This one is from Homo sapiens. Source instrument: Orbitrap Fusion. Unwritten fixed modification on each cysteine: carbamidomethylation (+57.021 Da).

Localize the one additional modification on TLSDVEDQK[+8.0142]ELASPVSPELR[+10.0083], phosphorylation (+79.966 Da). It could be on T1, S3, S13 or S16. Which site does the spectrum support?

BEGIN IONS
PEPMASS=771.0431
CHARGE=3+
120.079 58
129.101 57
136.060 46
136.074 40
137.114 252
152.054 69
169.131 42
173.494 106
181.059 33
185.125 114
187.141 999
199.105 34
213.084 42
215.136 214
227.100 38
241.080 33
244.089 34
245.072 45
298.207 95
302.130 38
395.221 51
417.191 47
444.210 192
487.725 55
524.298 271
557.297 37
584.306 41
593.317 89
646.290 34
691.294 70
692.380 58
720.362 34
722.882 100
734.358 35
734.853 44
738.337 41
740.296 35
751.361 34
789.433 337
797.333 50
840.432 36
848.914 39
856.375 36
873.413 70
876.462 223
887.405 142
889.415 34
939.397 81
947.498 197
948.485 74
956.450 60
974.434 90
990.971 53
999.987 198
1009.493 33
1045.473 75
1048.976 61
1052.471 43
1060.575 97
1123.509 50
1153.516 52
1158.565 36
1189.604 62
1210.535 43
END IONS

The peptide is TLSDVEDQK[+8.0142]ELASPVS[+79.9663]PELR[+10.0083]; the site is S16. S16 fits y7²⁺ at 444.210, y5 at 691.294 and y7 at 887.405; the alternative, S13, fails to. Ion(s) y7²⁺ at 444.210, y7 at 887.405 and y8 at 974.434: match for S16, no match for S3. Modification at S16 explains b2 at 215.136, y7²⁺ at 444.210 and y7 at 887.405; modification at T1 does not.

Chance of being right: 99%
Ion assignments:
185.125	y1
187.141	a2
199.105	PE-CO internal
215.136	b2
227.100	PE internal
244.089	DQ internal
245.072	ED internal
298.207	y2
302.130	SDV internal
395.221	y7-H3PO4²⁺
417.191	b4
444.210	y7²⁺
487.725	y8²⁺
524.298	y4
593.317	y5-H3PO4
691.294	y5
692.380	y6-H3PO4
789.433	y7-H3PO4
876.462	y8-H3PO4
887.405	y7
889.415	y15-H2O²⁺
947.498	y9-H3PO4
948.485	y9-H3PO4+i
974.434	y8
999.987	y18-H3PO4²⁺
1045.473	y9
1048.976	y18²⁺
1060.575	y10-H3PO4
1153.516	b10
1158.565	y10